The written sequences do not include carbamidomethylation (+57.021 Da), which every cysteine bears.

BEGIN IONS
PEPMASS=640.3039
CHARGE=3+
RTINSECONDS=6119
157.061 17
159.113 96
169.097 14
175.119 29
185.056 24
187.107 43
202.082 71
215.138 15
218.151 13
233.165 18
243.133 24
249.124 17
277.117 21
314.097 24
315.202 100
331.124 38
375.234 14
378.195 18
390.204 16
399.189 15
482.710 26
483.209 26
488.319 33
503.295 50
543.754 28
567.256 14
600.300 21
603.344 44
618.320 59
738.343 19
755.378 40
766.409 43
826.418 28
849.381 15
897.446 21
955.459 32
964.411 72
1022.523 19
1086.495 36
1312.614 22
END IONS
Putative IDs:
  SNELEFIMEAHN[Deamidated]GLSAR	99%
Molecular formula: C81H127N23O29S | Precursor mass error: +0.4 ppm | Matched intensity: 48% | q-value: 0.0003 | Source protein: phosphoenolpyruvate mutase (pepM, Q1LMD9) | Residues: 23-39 | Protein's organism: Cupriavidus metallidurans
Peaks accounted for: 175.119 -> y1, 503.295 -> y5, 618.320 -> y6, 755.378 -> y7, 378.195 -> y7²⁺, 826.418 -> y8, 955.459 -> y9, 1086.495 -> y10, 543.754 -> y10²⁺, 600.300 -> y11²⁺, 738.343 -> y13²⁺, 202.082 -> b2, 331.124 -> b3, 185.056 -> b2-NH3, 314.097 -> b3-NH3, 215.138 -> int EL-CO, 243.133 -> int EL, 249.124 -> int EF-CO, 277.117 -> int EF, 390.204 -> int LEF

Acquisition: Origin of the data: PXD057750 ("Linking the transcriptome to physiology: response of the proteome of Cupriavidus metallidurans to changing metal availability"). The analysed material came from Cupriavidus metallidurans CH34. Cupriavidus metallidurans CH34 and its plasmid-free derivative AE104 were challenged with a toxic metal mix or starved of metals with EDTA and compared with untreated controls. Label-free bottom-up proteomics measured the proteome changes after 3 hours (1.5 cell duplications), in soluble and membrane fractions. Experimental condition: medium: Tris-buffered mineral salt medium with sodium gluconate. Cleaved with trypsin. The instrument in this experiment was Orbitrap Exploris 480; ions were fragmented by HCD.